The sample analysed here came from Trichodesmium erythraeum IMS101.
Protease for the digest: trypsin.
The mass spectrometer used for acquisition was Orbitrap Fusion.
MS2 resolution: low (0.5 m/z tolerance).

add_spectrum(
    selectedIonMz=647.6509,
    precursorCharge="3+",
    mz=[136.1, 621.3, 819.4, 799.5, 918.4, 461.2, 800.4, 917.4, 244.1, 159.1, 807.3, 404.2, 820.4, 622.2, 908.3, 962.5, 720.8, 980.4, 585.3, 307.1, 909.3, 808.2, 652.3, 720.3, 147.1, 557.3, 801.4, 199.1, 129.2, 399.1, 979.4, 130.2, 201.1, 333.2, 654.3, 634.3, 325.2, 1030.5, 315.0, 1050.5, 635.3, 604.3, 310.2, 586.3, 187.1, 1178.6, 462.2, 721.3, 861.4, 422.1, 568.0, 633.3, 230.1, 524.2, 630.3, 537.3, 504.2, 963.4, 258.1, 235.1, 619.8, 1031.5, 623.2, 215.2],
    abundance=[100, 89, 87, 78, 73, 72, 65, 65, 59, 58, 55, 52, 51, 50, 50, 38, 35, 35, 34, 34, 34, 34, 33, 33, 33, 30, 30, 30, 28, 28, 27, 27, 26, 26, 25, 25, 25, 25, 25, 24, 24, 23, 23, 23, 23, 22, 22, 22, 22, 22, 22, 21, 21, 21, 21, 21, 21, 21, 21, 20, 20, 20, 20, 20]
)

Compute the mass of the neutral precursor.
The neutral mass is 1939.931 Da, from (m/z − 1.00728) × 3.

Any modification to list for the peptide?
Yes, carbamidomethylation on C12 and carbamidomethylation on C15.

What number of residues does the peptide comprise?
16 residues.

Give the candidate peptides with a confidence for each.
* KPVLVDFYATWC[+57.0215]GPC[+57.0215]K | almost certain

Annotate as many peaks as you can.
136.1 -> imm(Y), 147.1 -> y1, 159.1 -> imm(W), 307.1 -> y2, 325.2 -> b3, 404.2 -> y3, 461.2 -> y4, 462.2 -> y4 M+1, 537.3 -> b5, 568.0 -> b10(2+), 604.3 -> y5-NH3, 621.3 -> y5, 634.3 -> b6-H2O, 652.3 -> b6, 799.5 -> b7, 807.3 -> y6, 808.2 -> y6 M+1, 908.3 -> y7, 909.3 -> y7 M+1, 962.5 -> b8, 963.4 -> b8 M+1, 979.4 -> y8

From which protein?
Thioredoxin domain (Tery_2864, Q110N7), residues 23 to 38.

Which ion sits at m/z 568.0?
That peak, m/z 568.0, is b10(2+): the first 10 residues (KPVLVDFYAT), charge 2+.